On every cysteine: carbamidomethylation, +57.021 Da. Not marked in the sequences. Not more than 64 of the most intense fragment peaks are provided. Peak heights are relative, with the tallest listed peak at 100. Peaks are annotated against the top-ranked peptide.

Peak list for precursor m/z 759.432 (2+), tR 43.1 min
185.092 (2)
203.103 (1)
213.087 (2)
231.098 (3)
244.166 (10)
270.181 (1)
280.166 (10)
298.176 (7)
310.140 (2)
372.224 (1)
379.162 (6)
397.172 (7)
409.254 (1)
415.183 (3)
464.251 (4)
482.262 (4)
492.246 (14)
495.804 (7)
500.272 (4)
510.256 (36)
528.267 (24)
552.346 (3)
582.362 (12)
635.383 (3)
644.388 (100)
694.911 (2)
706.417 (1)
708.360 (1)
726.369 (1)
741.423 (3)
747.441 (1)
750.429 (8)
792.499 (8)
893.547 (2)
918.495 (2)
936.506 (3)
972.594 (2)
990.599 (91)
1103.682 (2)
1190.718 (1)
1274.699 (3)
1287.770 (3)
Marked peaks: 244.166 [y2], 372.224 [y3], 582.362 [y5], 792.499 [y7], 893.547 [y8], 990.599 [y9], 495.804 [y9++], 1103.682 [y10], 552.346 [y10++], 1190.718 [y11], 1287.770 [y12], 644.388 [y12++], 694.911 [y13++], 231.098 [b2], 415.183 [b4], 528.267 [b5], 726.369 [b7], 936.506 [b9], 1274.699 [b12], 972.594 [y9-H2O], 635.383 [y12-H2O++], 213.087 [b2-H2O], 310.140 [b3-H2O], 397.172 [b4-H2O], 510.256 [b5-H2O], 708.360 [b7-H2O], 918.495 [b9-H2O], 203.103 [a2], 500.272 [a5], 750.429 [parent-H2O++], 185.092 [internal PS], 280.166 [internal PSL-H2O], 298.176 [internal PSL]
Peptide matches:
1) ETPSLPTPIPLQPK [99%]
Mods: none
Intensity explained: 91%
Residues the ladder does not order: P8-I9, P10-L11, P13-K14

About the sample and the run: Sample conditions: run type: standard. MS/MS fragmentation: HCD. No biological sample was used; the peptides were synthesised.